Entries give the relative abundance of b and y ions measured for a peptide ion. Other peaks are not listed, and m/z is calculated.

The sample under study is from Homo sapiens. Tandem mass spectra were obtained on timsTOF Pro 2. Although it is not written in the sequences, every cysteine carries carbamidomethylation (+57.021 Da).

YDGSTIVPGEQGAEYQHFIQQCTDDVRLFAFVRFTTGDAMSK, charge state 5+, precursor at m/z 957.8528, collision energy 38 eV
279.098 [594][b2] 336.119 [635][b3]
423.151 [853][b4] 436.222 [306][y4]
524.199 [429][b5] 557.271 [747][y10(2+)]
637.283 [388][b6] 736.351 [1000][b7]
890.425 [382][b9] 957.435 [653][y9]
973.519 [618][y17(2+)] 1175.043 [718][b21(2+)]
1548.194 [53][b27(2+)]

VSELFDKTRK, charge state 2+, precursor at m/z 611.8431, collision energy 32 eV
404.262 [1000][y3] 532.357 [683][y4]
647.383 [89][y5] 794.452 [683][y6]
907.536 [762][y7] 1036.579 [396][y8]

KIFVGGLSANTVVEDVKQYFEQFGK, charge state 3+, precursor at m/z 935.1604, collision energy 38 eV
351.203 [512][y3] 479.261 [396][y4]
488.323 [581][b4] 544.809 [799][b11(2+)]
602.366 [276][b6] 637.332 [1000][y10(2+)]
715.450 [356][b7] 802.482 [351][b8]
858.436 [310][y14(2+)] 873.519 [770][b9]
918.436 [770][y7] 1045.016 [626][y18(2+)]
1046.494 [299][y8] 1158.579 [971][y21(2+)]
1163.110 [661][b21(2+)] 1227.139 [604][b22(2+)]
1281.647 [276][y23(2+)] 1300.673 [471][b23(2+)]
1338.189 [460][y24(2+)]

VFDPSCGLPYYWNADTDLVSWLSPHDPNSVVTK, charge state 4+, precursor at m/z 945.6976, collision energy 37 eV
362.171 [343][b3] 498.759 [502][y9(2+)]
590.801 [1000][y11(2+)] 706.286 [435][b6]
744.425 [561][y7] 763.308 [454][b7]
783.899 [638][y14(2+)] 833.433 [512][y15(2+)]
876.392 [923][b8] 889.975 [329][y16(2+)]
947.489 [609][y17(2+)] 973.445 [208][b9]
998.013 [449][y18(2+)] 1055.526 [300][y19(2+)]
1091.045 [372][y20(2+)] 1093.564 [300][y10]
1136.508 [391][b10] 1148.066 [348][y21(2+)]
1180.596 [493][y11] 1241.106 [469][y22(2+)]
1299.571 [198][b11]

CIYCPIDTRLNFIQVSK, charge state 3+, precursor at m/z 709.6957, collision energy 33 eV
234.145 [391][y2] 274.122 [648][b2]
437.185 [303][b3] 461.272 [376][y4]
597.216 [110][b4] 603.354 [771][y10(2+)]
717.409 [397][y12(2+)] 765.936 [1000][y13(2+)]
807.353 [257][b6] 833.908 [401][b13(2+)]
835.467 [214][y7] 845.951 [364][y14(2+)]
922.380 [254][b7] 927.483 [679][y15(2+)]
984.025 [156][y16(2+)] 990.987 [190][b16(2+)]

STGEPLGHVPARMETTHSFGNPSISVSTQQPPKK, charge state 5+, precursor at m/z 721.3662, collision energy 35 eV
372.261 [348][y3] 375.151 [290][b4]
413.743 [516][y7(2+)] 439.722 [29][b9(2+)]
457.259 [313][y8(2+)] 469.313 [1000][y4]
550.309 [358][y10(2+)] 585.288 [245][b6]
597.372 [432][y5] 650.367 [226][y12(2+)]
698.893 [284][y13(2+)] 725.430 [261][y6]
779.368 [165][b8] 826.478 [271][y7]
832.907 [384][b16(2+)] 901.436 [58][b17(2+)]
913.510 [429][y8] 1012.579 [223][y9]
1020.529 [281][y19(2+)] 1046.997 [219][b20(2+)]
1099.611 [177][y10] 1196.061 [274][b23(2+)]
1299.727 [287][y12]

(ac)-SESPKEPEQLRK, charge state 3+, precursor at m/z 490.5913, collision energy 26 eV
286.140 [603][b5(2+)] 385.730 [1000][y6(2+)]
416.298 [556][y3] 450.251 [152][y7(2+)]
544.357 [510][y4] 562.825 [814][y9(2+)]
606.341 [583][y10(2+)] 770.452 [768][y6]
899.495 [742][y7]

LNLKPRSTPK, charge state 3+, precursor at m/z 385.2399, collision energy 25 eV
228.134 [326][b2] 343.203 [221][y6(2+)]
407.251 [348][y7(2+)] 432.245 [376][y4]
463.793 [257][y8(2+)] 520.814 [105][y9(2+)]
588.346 [193][y5] 685.399 [1000][y6]
813.494 [370][y7] 910.547 [83][b8]
926.578 [168][y8]

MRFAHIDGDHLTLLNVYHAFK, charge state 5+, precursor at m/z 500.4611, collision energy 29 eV
322.160 [804][b5(2+)] 365.218 [826][y3]
378.702 [725][b6(2+)] 382.708 [681][y6(2+)]
435.217 [855][b3] 436.216 [652][b7(2+)]
502.277 [558][y4] 506.254 [623][b4]
522.240 [797][b9(2+)] 590.769 [971][b10(2+)]
643.313 [652][b5] 647.311 [558][b11(2+)]
665.341 [130][y5] 697.835 [1000][b12(2+)]
728.409 [420][y12(2+)] 754.377 [493][b13(2+)]
756.397 [638][b6] 764.409 [739][y6]
810.919 [659][b14(2+)] 867.941 [630][b15(2+)]
871.947 [819][y15(2+)] 878.452 [72][y7]
1043.473 [355][b9]

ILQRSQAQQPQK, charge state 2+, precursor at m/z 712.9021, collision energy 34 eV
275.171 [1000][y2] 372.224 [491][y3]
500.283 [588][y4] 598.367 [491][b5]
628.341 [479][y5] 726.426 [297][b6]
797.463 [406][b7] 925.521 [552][b8]
1053.580 [430][b9] 1278.691 [473][b11]

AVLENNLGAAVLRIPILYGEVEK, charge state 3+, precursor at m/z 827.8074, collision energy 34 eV
276.155 [408][y2] 284.197 [546][b3]
375.224 [358][y3] 413.239 [349][b4]
524.290 [440][y9(2+)] 527.282 [330][b5]
580.832 [417][y10(2+)] 641.325 [463][b6]
661.383 [596][b13(2+)] 715.424 [422][y12(2+)]
717.925 [628][b14(2+)] 724.351 [229][y6]
754.409 [243][b7] 764.958 [527][y13(2+)]
800.477 [445][y14(2+)] 835.996 [638][y15(2+)]
864.506 [917][y16(2+)] 921.048 [546][y17(2+)]
978.070 [454][y18(2+)] 1035.091 [459][y19(2+)]
1047.572 [321][y9] 1099.613 [1000][y20(2+)]
1156.155 [41][y21(2+)] 1160.656 [197][y10]
1168.155 [413][b22(2+)] 1205.689 [266][y22(2+)]

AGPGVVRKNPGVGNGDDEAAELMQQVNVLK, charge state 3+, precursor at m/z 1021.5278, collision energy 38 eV
637.378 [638][b7] 738.389 [764][b16(2+)]
765.473 [339][b8] 795.903 [1000][b17(2+)]
828.494 [819][y7] 879.516 [409][b9]
931.461 [575][b20(2+)] 1072.618 [945][y9]
1092.534 [559][y21(2+)] 1201.661 [197][y10]

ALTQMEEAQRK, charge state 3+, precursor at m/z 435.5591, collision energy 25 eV
446.221 [1000][y7(2+)] 502.310 [56][y4]
545.275 [826][b5] 560.774 [721][y9(2+)]
617.316 [627][y10(2+)] 631.352 [559][y5]
760.395 [534][y6] 891.435 [397][y7]